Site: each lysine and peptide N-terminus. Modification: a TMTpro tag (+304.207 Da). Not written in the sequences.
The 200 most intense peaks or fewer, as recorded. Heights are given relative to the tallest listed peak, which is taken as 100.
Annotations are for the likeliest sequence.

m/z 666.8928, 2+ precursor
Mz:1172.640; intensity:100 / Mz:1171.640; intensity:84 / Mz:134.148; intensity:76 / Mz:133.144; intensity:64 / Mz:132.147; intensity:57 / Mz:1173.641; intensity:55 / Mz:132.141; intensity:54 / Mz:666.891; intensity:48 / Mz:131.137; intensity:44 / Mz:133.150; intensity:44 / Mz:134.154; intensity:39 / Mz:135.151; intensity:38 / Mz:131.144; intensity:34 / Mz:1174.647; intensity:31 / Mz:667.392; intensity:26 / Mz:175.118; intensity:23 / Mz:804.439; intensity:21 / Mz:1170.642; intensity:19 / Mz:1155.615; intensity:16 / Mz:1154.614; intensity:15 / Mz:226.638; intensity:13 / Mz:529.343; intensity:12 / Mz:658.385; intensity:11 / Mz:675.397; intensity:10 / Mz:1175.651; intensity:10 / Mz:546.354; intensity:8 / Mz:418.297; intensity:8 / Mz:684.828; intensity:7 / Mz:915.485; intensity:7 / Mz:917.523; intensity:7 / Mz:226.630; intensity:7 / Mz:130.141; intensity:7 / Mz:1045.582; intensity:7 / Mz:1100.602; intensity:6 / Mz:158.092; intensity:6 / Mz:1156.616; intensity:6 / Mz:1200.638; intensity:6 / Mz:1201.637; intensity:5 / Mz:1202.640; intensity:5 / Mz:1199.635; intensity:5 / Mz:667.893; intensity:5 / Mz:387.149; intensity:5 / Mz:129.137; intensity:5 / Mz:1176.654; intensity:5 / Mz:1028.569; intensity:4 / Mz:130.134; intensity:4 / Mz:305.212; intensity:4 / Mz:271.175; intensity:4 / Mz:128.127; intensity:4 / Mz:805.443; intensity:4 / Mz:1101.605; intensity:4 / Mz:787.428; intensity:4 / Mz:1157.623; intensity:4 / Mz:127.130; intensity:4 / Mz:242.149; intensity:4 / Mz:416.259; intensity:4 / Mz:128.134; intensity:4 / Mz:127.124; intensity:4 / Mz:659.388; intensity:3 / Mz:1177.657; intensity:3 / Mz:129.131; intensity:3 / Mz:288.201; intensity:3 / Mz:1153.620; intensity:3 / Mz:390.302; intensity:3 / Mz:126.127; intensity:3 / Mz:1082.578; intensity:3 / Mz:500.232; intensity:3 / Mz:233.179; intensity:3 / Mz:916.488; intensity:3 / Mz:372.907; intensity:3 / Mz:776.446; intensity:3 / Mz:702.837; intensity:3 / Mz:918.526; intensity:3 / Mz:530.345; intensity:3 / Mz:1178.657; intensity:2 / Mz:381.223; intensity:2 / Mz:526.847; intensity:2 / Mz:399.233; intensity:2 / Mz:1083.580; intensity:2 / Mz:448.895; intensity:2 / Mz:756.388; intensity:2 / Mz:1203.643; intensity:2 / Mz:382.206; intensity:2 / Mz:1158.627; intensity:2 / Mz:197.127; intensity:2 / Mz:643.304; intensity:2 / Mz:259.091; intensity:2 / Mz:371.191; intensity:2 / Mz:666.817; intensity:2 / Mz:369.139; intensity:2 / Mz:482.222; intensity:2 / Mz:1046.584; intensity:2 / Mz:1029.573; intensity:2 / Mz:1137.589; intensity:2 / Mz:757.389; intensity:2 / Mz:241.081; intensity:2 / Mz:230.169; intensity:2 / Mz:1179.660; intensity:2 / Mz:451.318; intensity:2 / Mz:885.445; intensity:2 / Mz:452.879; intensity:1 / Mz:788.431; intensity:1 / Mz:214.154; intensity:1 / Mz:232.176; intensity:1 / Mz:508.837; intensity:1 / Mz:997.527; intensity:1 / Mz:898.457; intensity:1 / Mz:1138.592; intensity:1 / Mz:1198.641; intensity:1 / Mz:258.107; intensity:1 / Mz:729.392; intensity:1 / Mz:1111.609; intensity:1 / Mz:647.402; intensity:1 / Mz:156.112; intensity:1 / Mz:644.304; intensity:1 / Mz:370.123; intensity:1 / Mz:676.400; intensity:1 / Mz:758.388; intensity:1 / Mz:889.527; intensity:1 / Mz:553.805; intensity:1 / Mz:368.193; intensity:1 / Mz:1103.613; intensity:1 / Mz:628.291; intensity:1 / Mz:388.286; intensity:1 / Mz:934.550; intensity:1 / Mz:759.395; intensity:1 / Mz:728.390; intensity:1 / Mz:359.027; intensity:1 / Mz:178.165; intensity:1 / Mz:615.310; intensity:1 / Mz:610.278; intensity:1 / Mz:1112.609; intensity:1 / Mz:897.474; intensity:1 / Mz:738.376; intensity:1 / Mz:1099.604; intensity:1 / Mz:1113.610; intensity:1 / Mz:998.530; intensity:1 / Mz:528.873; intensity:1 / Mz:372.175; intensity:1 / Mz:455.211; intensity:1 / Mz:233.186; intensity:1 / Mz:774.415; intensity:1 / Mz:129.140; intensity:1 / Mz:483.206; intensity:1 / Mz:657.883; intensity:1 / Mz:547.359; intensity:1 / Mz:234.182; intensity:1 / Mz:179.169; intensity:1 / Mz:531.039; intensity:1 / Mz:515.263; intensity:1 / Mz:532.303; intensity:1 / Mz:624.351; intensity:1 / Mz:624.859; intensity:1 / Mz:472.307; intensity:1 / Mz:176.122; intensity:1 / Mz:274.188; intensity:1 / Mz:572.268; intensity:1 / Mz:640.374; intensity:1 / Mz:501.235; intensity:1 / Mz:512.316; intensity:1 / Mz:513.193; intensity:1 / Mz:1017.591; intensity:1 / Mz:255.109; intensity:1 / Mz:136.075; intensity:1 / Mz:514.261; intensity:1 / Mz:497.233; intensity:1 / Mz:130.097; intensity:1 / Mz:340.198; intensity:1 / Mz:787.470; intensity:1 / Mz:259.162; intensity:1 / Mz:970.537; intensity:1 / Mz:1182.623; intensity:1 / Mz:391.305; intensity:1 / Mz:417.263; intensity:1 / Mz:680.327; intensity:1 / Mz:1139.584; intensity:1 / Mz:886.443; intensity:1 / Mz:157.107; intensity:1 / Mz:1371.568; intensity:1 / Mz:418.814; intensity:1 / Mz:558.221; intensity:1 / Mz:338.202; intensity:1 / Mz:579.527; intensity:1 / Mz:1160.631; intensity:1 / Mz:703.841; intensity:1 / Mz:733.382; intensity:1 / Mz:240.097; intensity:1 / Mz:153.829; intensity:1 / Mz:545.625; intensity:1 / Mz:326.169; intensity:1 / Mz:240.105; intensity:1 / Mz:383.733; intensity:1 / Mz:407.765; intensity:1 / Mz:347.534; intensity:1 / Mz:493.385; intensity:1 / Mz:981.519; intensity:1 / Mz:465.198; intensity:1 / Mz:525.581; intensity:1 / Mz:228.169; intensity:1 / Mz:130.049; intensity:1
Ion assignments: 175.118 y1; 288.201 y2; 416.259 y3; 529.343 y4; 658.385 y5; 787.428 y6; 915.485 y7; 418.297 b1; 546.354 b2; 675.397 b3; 804.439 b4; 917.523 b5; 1045.582 b6; 157.107 y1-H2O; 158.092 y1-NH3; 271.175 y2-NH3; 399.233 y3-NH3; 512.316 y4-NH3; 640.374 y5-H2O; 897.474 y7-H2O; 898.457 y7-NH3; 390.302 a1; 647.402 a3; 776.446 a4; 889.527 a5; 1017.591 a6; 657.883 parent-H2O++; 666.891 parent++; 369.139 QEE-H2O internal; 371.191 EIQ internal; 372.175 EEI internal; 387.149 QEE internal; 500.232 QEEI internal; 305.212 intact tag; 126.127 tag reporter; 127.124 tag reporter; 127.130 tag reporter; 128.127 tag reporter; 128.134 tag reporter; 129.131 tag reporter; 129.137 tag reporter; 129.140 tag reporter; 130.134 tag reporter; 130.141 tag reporter; 131.137 tag reporter; 131.144 tag reporter; 132.141 tag reporter; 132.147 tag reporter; 133.144 tag reporter; 133.150 tag reporter; 134.148 tag reporter; 134.154 tag reporter; 135.151 tag reporter; 176.122 y1 isotope; 391.305 a1 isotope; 417.263 y3 isotope; 501.235 QEEI internal isotope; 530.345 y4 isotope; 547.359 b2 isotope; 659.388 y5 isotope; 667.392 parent++ isotope; 667.893 parent++ 2nd isotope; 676.400 b3 isotope; 788.431 y6 isotope; 805.443 b4 isotope; 916.488 y7 isotope; 918.526 b5 isotope; 1046.584 b6 isotope
Candidates:
1) LQEEIQLR	99%
Elemental formula: C52[13C]7H102N14[15N]2O18; Error: -1.7 ppm; Intensity explained: 58%; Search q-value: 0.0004; Protein: Desmin (Des, P31001); Residues the ladder does not order: none

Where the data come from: The biological source of the sample is Mus musculus. Conditions of this sample: run type: fraction series; material: soleus muscle; fraction: 54. Peptides were generated by digestion with trypsin. Setup: Orbitrap Exploris 480, HCD.